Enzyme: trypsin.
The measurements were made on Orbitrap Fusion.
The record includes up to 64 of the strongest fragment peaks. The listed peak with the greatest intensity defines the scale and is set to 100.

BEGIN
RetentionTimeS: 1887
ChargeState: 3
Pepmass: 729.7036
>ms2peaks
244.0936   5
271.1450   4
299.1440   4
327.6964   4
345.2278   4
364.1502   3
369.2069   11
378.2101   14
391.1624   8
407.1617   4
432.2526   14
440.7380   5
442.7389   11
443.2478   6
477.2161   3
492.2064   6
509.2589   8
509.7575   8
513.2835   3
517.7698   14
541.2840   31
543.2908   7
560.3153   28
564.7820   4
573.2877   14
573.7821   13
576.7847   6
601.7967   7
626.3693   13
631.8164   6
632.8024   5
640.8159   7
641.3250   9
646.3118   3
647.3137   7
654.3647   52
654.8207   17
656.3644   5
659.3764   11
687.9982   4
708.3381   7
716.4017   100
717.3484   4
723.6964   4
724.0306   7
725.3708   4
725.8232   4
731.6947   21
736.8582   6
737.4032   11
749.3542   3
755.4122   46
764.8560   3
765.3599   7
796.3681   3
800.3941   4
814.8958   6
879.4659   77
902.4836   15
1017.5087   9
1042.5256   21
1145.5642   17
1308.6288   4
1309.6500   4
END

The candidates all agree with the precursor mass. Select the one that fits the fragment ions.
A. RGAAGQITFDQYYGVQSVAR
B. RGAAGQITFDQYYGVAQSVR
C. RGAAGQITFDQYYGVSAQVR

Answer: A
Series b and y, matched ions: 20 for A, 18 for B and 18 for C.

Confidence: 99%
Interpreted peaks:
244.0936	int. DQ
271.1450	b6++
345.2278	y3
364.1502	int. TFD
369.2069	b8-H2O++
378.2101	b8++
391.1624	int. FDQ
432.2526	y4
442.7389	b9-H2O++
492.2064	int. TFDQ
509.2589	b10++
509.7575	b10++ M+1
541.2840	b6
543.2908	y5-NH3
560.3153	y5
564.7820	b11-NH3++
573.2877	b11++
576.7847	y10-H2O++
626.3693	a7
646.3118	b12-NH3++
654.3647	b7
654.8207	b12++
659.3764	y6
708.3381	y12-NH3++
716.4017	y7
723.6964	p-H2O+++
724.0306	p-NH3+++
737.4032	b8-H2O
755.4122	b8
764.8560	b14++
814.8958	y14-H2O++
879.4659	y8
902.4836	b9
1017.5087	b10
1042.5256	y9
1145.5642	b11
1308.6288	b12